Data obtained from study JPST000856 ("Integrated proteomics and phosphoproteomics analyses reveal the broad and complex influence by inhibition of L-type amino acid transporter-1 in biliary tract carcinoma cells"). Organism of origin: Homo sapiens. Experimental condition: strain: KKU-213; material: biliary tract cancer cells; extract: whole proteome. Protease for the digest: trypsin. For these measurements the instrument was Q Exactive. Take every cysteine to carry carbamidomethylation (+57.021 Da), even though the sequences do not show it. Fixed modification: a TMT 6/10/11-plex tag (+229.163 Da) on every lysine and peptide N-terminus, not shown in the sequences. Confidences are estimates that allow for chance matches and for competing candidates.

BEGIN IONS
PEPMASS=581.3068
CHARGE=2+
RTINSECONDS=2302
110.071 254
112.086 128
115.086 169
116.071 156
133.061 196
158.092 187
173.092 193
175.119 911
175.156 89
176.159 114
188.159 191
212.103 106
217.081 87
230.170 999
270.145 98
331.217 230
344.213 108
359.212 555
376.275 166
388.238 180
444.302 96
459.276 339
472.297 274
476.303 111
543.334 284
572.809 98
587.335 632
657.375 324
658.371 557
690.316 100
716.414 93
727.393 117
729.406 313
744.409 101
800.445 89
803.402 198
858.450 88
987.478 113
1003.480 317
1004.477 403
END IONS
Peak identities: 175.119 = y1 | 690.316 = y6 | 803.402 = y7 | 359.212 = b1 | 472.297 = b2 | 543.334 = b3 | 657.375 = b4 | 744.409 = b5 | 858.450 = b6 | 158.092 = y1-NH3 | 331.217 = a1 | 444.302 = a2 | 716.414 = a5 | 112.086 = imm R-NH3 | 230.170 = whole tag
Candidate: EIANSNER
Certainty: very strong, 99%
PTMs: only the fixed ones | Molecular formula: C44[13C]4H81N14[15N]O18 | Calculated monoisotopic mass: 1160.5989 Da | Error: +0.2 ppm | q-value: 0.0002 | From protein: Transcription factor AP-4 (TFAP4, Q01664) | Measured neutral mass: 1160.599 Da | Residues the ladder does not order: none